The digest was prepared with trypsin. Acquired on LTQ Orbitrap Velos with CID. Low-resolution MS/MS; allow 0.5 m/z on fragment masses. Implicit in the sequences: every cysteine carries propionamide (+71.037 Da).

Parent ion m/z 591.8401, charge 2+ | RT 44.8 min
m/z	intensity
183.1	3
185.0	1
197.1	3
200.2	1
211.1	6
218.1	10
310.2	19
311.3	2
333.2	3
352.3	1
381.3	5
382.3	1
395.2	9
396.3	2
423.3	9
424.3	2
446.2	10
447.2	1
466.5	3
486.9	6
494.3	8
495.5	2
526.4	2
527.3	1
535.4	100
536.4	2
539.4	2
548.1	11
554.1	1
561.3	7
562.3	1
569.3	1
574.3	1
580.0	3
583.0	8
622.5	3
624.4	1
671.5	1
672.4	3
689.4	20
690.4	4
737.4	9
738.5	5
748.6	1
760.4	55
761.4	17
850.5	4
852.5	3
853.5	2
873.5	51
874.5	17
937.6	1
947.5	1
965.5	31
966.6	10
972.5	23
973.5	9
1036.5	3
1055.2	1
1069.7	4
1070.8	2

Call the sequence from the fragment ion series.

Converting the precursor at m/z 591.8401 (2+) to neutral mass gives 1181.666 Da.

From a start of water plus a proton (19.018), the y ions read from the C-terminal end:
y2 218.1: +199.1 = tentatively A + K/Q, order unknown
y3 333.2: +115.1 = D
y4 446.2: +113.0 = L/I
y5 561.3: +115.1 = D
y6 689.4: +128.1 = K/Q
y7 760.4: +71.0 = A
y8 873.5: +113.1 = L/I
y9 972.5: +99.0 = V
y10 1069.7: +97.2 = P
Last y ion to whole peptide (MH+): 113.0 = L/I

The b-ion series, read from the N-terminus, with a start of 1.007 (one proton):
b2 211.1: +210.1 = tentatively L/I + P, order unknown
b3 310.2: +99.1 = V
b4 423.3: +113.1 = L/I
b5 494.3: +71.0 = A
b6 622.5: +128.2 = K/Q
b7 737.4: +114.9 = D
b8 850.5: +113.1 = L/I
b9 965.5: +115.0 = D
b10 1036.5: +71.0 = A
End of the b ladder to MH+ - H2O: 128.2 = K/Q

It matches LPVLAQDLDAK, which is 1181.666 Da by calculation. Caveat: nothing in these steps tells L from I or K from Q.

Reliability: 99%
Matched peaks:
* 218.1 = y2
* 333.2 = y3
* 446.2 = y4
* 561.3 = y5
* 689.4 = y6
* 760.4 = y7
* 873.5 = y8
* 972.5 = y9
* 486.9 = y9++
* 1069.7 = y10
* 535.4 = y10++
* 211.1 = b2
* 310.2 = b3
* 423.3 = b4
* 494.3 = b5
* 622.5 = b6
* 737.4 = b7
* 850.5 = b8
* 965.5 = b9
* 1036.5 = b10
* 672.4 = y6-NH3
* 526.4 = y10-H2O++
* 183.1 = a2
* 395.2 = a4
* 583.0 = parent-H2O++
* 424.3 = b4 13C
* 447.2 = y4 13C
* 495.5 = b5 13C
* 562.3 = y5 13C
* 690.4 = y6 13C
* 738.5 = b7 13C
* 761.4 = y7 13C
* 874.5 = y8 13C
* 966.6 = b9 13C
* 973.5 = y9 13C
* 1070.8 = y10 13C